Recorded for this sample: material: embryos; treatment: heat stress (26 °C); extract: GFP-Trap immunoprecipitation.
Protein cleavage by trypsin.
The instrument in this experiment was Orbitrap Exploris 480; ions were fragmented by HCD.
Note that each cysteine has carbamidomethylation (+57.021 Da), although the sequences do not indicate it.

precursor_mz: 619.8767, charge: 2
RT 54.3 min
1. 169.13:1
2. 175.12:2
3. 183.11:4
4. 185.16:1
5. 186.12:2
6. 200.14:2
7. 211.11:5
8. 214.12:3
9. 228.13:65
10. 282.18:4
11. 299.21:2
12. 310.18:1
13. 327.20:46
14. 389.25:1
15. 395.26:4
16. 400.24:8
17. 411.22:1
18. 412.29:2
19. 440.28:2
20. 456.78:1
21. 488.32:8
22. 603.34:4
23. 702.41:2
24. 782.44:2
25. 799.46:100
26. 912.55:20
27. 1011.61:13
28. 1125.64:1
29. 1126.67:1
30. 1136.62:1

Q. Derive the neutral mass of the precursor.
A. By the relation M = (m/z − 1.00728) × 2, M is 1237.739 Da.

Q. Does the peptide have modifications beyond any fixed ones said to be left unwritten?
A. No, there is none to report.

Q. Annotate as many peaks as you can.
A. y(1) (175.12) | int(NV-CO) (186.12) | a(2) (200.14) | b(2)-NH3 (211.11) | int(NV) (214.12) | b(2) (228.13) | a(3) (299.21) | b(3)-NH3 (310.18) | b(3) (327.20) | y(3) (389.25) | y(7)²⁺ (400.24) | a(4) (412.29) | b(4) (440.28) | y(8)²⁺ (456.78) | y(4) (488.32) | y(5) (603.34) | y(6) (702.41) | y(7)-NH3 (782.44) | y(7) (799.46) | y(8) (912.55) | y(9) (1011.61)

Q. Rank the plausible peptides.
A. LNVLPVDVLTR
Confidence: almost certain, 99%